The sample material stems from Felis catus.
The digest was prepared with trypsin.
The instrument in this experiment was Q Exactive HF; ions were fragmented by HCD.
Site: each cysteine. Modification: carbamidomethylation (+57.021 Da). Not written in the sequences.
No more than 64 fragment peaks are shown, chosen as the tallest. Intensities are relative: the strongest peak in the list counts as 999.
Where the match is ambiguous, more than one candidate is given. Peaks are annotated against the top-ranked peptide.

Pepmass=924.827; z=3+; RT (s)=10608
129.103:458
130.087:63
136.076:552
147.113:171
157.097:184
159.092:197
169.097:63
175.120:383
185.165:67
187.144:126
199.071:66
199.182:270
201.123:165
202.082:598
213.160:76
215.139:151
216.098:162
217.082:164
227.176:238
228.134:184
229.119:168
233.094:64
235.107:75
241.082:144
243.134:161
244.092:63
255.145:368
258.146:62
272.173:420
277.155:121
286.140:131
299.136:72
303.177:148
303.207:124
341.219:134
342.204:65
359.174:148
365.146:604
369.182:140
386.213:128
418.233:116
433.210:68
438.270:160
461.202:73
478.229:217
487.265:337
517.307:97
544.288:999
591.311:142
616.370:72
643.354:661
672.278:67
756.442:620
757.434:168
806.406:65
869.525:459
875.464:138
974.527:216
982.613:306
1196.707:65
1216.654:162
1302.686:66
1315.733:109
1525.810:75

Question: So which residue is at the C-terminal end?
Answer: That is arginine (R).

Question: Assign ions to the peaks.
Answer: 544.29 y5, 643.35 y6, 756.44 y7, 365.15 b3, 202.08 b2, 136.08 imm. Y, 869.53 y8, 129.10 int GV-CO, 272.17 y2, 175.12 y1, 255.15 y2-NH3, 487.27 y4, 982.61 y9, 199.18 int LL-CO, 227.18 int LL, 478.23 b4, 157.10 int GV, 228.13 int LN, 229.12 int VE, 201.12 int VE-CO, 216.10 int NT, 215.14 int TI, 591.31 b5, 369.18 y3-NH3, 341.22 int LLN, 286.14 int GVE, 386.21 y3, 187.14 int TI-CO, 277.16 int YL, 213.16 int VL, 1525.81 y14, 461.20 b4-NH3, 185.17 int VL-CO, 1196.71 y11, 806.41 b7, 258.15 int VGT

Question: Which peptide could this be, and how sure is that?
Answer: SNYLLNTTIAGVEEADVLLLVGTNPR
Confidence in the match: 0.99
Other contenders: nothing close

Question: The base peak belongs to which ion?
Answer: m/z 544.288 is labelled y5, which refers to the last 5 residues (GTNPR), charge 1+.